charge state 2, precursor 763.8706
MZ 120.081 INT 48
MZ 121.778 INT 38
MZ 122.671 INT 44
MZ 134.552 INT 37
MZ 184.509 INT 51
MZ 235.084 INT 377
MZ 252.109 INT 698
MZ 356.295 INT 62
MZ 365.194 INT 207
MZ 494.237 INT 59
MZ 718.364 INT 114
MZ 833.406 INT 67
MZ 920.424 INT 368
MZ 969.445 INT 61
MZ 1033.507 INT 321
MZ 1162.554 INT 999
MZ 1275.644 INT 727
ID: NHIELSDLQGNMR
Match probability: 0.99
Other candidates: none in contention
Modified residues: none | Calculated mass: 1525.7307 Da | Error: -2.7 ppm | Explained intensity: 92% | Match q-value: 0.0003 | Measured neutral mass: 1525.727 Da | Stretches of unproven order: N1-H2, L8-R13
Ions assigned: 1162.554 y10, 1275.644 y11, 252.109 b2, 235.084 b2-NH3, 920.424 y8, 1033.507 y9, 365.194 b3, 718.364 y6, 833.406 y7, 494.237 b4

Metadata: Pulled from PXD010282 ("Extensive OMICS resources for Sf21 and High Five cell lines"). The study's record names Spodoptera frugiperda and Trichoplusia ni. Conditions of this sample: strain: High Five; material: cells; extract: tryptic peptides, high pH reversed-phase prefractionated; method: MaxQuant Andromeda peak list, HCD FTMS. The protease used was trypsin. Processing: isotope clusters collapsed and converted to charge 1; other peaks left as measured.